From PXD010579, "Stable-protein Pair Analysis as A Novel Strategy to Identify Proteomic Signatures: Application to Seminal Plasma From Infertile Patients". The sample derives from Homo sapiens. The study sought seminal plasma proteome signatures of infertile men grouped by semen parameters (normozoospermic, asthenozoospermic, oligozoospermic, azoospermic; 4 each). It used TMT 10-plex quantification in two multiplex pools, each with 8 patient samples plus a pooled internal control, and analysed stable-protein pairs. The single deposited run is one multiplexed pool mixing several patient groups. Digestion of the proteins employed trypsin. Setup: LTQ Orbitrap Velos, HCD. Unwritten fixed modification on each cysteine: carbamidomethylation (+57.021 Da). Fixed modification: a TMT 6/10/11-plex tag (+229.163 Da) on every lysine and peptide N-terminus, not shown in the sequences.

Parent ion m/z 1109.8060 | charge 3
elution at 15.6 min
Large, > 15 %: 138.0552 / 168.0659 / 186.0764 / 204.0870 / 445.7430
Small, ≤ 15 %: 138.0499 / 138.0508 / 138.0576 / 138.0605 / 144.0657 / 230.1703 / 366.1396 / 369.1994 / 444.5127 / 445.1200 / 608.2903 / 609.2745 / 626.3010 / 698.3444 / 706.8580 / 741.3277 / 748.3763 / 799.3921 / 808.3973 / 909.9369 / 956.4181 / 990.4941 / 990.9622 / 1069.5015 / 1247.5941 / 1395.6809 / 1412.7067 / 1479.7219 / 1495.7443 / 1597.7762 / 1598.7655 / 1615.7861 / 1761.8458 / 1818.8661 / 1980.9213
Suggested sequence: NLSQDQEHGR with an N-glycan of about 1915 Da, composition not settled (prob. 90%)
Precursor neutral mass: 3326.396 Da
Peaks accounted for:
138.0552  HexNAc fragment oxonium
144.0657  HexNAc fragment oxonium
168.0659  HexNAc-2H2O oxonium
186.0764  HexNAc-H2O oxonium
204.0870  HexNAc oxonium
230.1703  tag ion
366.1396  HexHexNAc oxonium
369.1994  y3
608.2903  y5-H2O
609.2745  y5-NH3
626.3010  y5
706.8580  Y0^2
741.3277  y6
808.3973  Y1^2
909.9369  Y2^2
956.4181  y8
990.9622  Y3^2
1069.5015  y9
1412.7067  Y0
1615.7861  Y1
1761.8458  Y1+Fuc
1818.8661  Y2
1980.9213  Y3